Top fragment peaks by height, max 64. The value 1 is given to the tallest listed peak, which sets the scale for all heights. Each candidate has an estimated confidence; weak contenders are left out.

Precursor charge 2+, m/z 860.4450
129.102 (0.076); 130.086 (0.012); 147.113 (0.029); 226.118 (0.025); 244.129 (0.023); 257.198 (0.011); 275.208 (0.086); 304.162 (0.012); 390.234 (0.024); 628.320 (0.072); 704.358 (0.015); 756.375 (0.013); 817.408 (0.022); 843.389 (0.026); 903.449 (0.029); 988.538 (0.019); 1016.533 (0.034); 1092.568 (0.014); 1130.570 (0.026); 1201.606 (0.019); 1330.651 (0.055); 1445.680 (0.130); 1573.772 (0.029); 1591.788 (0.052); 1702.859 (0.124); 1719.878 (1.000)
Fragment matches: 1719.878 [parent], 1445.680 [b12], 275.208 [y2], 129.102 [y1-H2O], 628.320 [b5], 1330.651 [b11], 1016.533 [b8], 1573.772 [b13], 903.449 [b7], 147.113 [y1], 1130.570 [b9], 390.234 [y3], 988.538 [a8], 1201.606 [b10], 704.358 [y6], 1092.568 [y9], 756.375 [b6], 130.086 [y1-NH3], 257.198 [y2-H2O]
Putative peptide: RLWGDQFINAEDKK - very high, 99%
Mods: none; Calculated monoisotopic mass: 1718.8740 Da; Precursor error: +0.8 ppm; Share of listed intensity explained: 86%; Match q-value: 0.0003; Protein match: Tr-type G domain-containing protein (NEMVEDRAFT_v1g162182, A7RSB9); Position in protein: 235-248; Measured neutral mass: 1718.875 Da; Order not shown by the fragments: R1-D5

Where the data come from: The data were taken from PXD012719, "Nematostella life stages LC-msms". The biological material was derived from Nematostella vectensis. Proteins were digested with trypsin. MS/MS acquired on Q Exactive. Note that fragments of known charge are reported as if singly charged.